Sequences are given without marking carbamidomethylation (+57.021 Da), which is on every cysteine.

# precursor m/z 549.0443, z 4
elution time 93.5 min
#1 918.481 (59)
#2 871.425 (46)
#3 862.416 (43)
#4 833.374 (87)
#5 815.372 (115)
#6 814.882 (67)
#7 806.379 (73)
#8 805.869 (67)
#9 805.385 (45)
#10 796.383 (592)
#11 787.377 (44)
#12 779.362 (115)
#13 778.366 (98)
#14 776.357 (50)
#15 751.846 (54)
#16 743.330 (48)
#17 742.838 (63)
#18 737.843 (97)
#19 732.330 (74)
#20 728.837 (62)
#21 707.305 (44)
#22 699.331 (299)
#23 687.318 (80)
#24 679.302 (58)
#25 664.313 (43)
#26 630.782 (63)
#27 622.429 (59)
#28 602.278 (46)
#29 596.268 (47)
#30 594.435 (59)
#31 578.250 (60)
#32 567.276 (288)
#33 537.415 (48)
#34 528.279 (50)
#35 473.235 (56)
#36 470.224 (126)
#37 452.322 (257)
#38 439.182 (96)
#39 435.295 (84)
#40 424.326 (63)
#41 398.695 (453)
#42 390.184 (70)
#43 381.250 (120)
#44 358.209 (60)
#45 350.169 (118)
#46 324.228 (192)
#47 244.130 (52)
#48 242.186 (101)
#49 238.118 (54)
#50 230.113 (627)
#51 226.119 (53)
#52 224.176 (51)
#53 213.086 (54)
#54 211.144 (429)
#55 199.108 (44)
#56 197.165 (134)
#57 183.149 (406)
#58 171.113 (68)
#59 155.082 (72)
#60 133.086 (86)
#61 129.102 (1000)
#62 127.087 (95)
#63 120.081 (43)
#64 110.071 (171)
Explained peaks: y2 +PN at 230.113, y3 +K at 358.209, y4 +D at 473.235, y5 +E at 602.278, y6 +P at 699.331, y6(2+) at 350.169, y7 +P at 796.383, y7(2+) at 398.695, y11(2+) at 630.782, y12(2+) +L at 687.318, y13(2+) +T at 737.843, y15(2+) +GP at 814.882, y16(2+) +L at 871.425, b2 +KI at 242.186, b4 +PL at 452.322, b6 +LG at 622.429, b17(2+) at 918.481, y2-17 at 213.086, y7-18 at 778.366, y7-17 at 779.362, y7-17(2+) at 390.184, y13-18(2+) at 728.837, y15-18(2+) at 805.869, y16-18(2+) at 862.416, b2-18 at 224.176, b4-17 at 435.295, a4 at 424.326, a6 at 594.435, internal GP-28 at 127.087, internal GP at 155.082, internal LG at 171.113, internal IP-28 at 183.149, internal PT at 199.108, internal IP at 211.144, internal DK at 244.130, internal IPL at 324.228, internal PLLG at 381.250, internal PPED at 439.182, internal PEDK at 470.224, internal PPEDK at 567.276, imm(H) at 110.071
Peptide matches:
  KIPLLGPTLED[Dehydrated]HTPPEDKPN (0.40)
  KIPLLGPTLEDHT[Dehydrated]PPEDKPN (0.25)
  KIPLLGPTLE[Dehydrated]DHTPPEDKPN (0.20)
  none of these (0.15)
Positional isomers that this scan does not fully resolve.
Organism: Saccharomyces cerevisiae

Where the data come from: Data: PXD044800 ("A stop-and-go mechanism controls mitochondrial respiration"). The sample material stems from Saccharomyces cerevisiae. Sample conditions: material: mitochondria. Protease for the digest: trypsin. Analysis was carried out on Orbitrap Exploris 480.